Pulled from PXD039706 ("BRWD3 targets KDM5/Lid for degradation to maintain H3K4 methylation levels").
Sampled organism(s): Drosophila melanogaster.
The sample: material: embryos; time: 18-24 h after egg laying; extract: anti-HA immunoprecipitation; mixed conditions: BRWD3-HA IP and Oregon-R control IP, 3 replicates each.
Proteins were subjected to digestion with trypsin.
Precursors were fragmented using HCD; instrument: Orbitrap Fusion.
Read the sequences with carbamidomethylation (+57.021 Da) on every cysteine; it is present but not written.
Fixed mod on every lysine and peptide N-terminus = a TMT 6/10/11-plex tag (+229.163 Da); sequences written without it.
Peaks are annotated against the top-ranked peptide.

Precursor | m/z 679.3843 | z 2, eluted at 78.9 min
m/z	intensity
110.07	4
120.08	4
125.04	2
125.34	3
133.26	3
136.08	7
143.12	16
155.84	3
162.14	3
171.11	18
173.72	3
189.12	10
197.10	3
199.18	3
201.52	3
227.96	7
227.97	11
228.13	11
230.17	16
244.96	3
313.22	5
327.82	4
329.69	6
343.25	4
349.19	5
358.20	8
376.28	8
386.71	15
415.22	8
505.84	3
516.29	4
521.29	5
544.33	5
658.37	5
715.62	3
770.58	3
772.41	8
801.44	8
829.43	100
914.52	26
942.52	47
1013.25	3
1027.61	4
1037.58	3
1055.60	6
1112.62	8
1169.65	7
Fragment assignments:
m/z 189.12: y(2) +LG
m/z 343.25: b(1) +I
m/z 544.33: b(4) +GGS
m/z 658.37: b(6) +GG
m/z 772.41: b(8) +GG
m/z 829.43: b(9) +G
m/z 942.52: b(10) +L
m/z 1055.60: b(11) +L
m/z 1112.62: b(12) +G
m/z 1169.65: b(13) +G
m/z 171.11: y(2)-H2O
m/z 228.13: y(3)-H2O
m/z 801.44: a(9)
m/z 914.52: a(10)
m/z 1027.61: a(11)
m/z 230.17: intact tag
Hits:
1. IGGSGGGGGLLGGLG (99%)
Chemical formula: C55[13C]4H101N16[15N]O19 | Error: -1.7 ppm | Bond coverage: 9 of 14 | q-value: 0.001 | Protein match: LD17368p (Osi6, Q9XZ15) | Observed mass: 1356.754 Da | Specificity: one end was not made by the enzyme | Order not shown by the fragments: G2-S4, L14-G15